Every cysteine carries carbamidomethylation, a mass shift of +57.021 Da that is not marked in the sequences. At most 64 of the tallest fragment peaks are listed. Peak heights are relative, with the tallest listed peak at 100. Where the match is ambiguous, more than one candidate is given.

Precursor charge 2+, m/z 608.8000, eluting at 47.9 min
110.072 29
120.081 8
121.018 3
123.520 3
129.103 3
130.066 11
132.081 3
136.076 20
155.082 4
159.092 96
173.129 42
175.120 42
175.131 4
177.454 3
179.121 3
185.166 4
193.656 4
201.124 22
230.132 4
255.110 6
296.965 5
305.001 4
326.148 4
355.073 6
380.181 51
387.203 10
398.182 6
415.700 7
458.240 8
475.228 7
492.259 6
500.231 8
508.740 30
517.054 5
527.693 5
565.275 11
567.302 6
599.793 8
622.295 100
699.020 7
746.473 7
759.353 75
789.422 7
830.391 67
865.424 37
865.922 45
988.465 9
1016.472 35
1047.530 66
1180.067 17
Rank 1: SLWAHGFQDR
Assignment confidence: 99%
Molecular formula: C55H77N17O15
Error: +5.7 ppm
Protein match: Beta-crystallin B3 (CRYBB3, P26998)
Residues: 138-147
Fragment annotation: H immonium = 110.07; F immonium = 120.08; W immonium = 159.09; a2 = 173.13; y1 = 175.12; b2 = 201.12; y6++ = 380.18; b3 = 387.20; y7++ = 415.70; b4 = 458.24; y8-NH3++ = 500.23; y8++ = 508.74; y4 = 565.28; p-H2O++ = 599.79; y5 = 622.30; y6 = 759.35; y7 = 830.39; y8 = 1016.47

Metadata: The sample was sourced from Homo sapiens. Method used for fragmentation: HCD.